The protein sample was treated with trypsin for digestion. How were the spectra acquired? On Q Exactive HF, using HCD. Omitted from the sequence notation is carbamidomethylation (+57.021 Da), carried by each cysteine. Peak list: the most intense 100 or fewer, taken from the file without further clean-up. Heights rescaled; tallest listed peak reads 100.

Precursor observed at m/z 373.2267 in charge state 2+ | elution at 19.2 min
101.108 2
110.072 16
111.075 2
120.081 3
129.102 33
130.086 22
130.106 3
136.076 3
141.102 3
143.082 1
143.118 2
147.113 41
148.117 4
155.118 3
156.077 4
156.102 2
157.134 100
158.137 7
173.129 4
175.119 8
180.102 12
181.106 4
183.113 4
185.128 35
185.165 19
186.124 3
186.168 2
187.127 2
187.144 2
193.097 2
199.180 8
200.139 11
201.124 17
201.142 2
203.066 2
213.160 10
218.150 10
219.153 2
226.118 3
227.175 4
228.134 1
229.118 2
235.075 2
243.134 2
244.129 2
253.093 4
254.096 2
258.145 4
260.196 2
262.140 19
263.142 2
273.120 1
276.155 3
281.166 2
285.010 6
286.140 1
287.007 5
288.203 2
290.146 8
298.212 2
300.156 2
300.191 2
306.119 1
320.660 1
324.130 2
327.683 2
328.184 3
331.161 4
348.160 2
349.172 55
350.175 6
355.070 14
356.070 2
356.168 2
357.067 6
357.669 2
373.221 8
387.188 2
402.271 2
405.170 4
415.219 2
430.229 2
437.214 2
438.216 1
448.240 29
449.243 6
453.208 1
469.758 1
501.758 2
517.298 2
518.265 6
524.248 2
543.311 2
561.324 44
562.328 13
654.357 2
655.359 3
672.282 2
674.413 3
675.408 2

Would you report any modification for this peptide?
No modification to report.

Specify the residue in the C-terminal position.
Residue: lysine (K).

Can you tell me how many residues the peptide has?
Number of residues: 7.

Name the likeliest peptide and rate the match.
ALLVSDK, 99%

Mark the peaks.
101.108 → imm K
129.102 → y1-H2O
130.086 → y1-NH3
130.106 → y1-H2O iso1
147.113 → y1
148.117 → y1 iso1
157.134 → a2
158.137 → a2 iso1
185.128 → b2
185.165 → int(LV-CO)
186.168 → int(LV-CO) iso1
199.180 → int(LL-CO)
203.066 → int(SD)
213.160 → int(LV)
227.175 → int(LL)
244.129 → y2-H2O
262.140 → y2
263.142 → y2 iso1
281.166 → y5^2
298.212 → b3
300.191 → int(LVS)
331.161 → y3-H2O
349.172 → y3
350.175 → y3 iso1
415.219 → int(LVSD)
430.229 → y4-H2O
448.240 → y4
449.243 → y4 iso1
543.311 → y5-H2O
561.324 → y5
562.328 → y5 iso1
674.413 → y6

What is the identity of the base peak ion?
m/z 157.134: a2, the first 2 residues (AL), charge 1+, minus CO.

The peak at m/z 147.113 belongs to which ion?
At m/z 147.113 the ion is y1, which denotes the last residue (K), charge 1+.

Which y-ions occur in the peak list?
y1, y2, y3, y4, y5 and y6.